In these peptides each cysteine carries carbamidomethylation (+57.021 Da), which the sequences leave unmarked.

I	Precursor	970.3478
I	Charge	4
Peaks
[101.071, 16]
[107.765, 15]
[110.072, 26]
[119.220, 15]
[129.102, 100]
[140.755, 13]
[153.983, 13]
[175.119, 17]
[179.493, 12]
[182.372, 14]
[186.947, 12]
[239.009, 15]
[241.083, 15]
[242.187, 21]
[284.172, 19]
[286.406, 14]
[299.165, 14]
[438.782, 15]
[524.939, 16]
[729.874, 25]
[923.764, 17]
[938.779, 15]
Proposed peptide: no reliable match
Precursor neutral mass: 3877.362 Da

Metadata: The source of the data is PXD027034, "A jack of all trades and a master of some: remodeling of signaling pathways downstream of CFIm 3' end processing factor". Species sampled: Homo sapiens. Experimental condition: material: cultured cells (cell line). These spectra were measured on Q Exactive HF.